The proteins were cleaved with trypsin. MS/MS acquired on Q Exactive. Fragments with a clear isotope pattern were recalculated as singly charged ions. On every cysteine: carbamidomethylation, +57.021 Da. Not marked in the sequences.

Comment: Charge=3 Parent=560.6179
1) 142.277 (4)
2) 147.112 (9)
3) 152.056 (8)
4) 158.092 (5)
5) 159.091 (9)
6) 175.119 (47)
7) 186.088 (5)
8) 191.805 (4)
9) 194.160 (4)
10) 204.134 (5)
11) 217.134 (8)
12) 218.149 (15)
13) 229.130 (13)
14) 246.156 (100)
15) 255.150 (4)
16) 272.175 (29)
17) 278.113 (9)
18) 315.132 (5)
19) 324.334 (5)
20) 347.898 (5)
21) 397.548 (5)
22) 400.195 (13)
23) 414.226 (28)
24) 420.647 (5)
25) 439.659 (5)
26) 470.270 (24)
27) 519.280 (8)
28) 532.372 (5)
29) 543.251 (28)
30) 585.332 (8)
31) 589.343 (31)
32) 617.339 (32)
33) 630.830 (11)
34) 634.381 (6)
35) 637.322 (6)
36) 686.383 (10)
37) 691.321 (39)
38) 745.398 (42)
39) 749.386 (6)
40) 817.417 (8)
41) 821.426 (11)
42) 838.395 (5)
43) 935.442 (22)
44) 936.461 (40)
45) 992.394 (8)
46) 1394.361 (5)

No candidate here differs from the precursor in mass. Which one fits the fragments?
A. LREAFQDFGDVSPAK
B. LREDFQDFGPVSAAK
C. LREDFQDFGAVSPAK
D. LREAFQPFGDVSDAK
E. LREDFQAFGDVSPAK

Select D (LREAFQPFGDVSDAK).

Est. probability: 99%
Assignments:
y1	147.11
y2	218.15
b4	470.27
y5	519.28
a5	589.34
b5	617.34
b11^2	630.83
y7	691.32
b6	745.40
y8	838.40
y9	935.44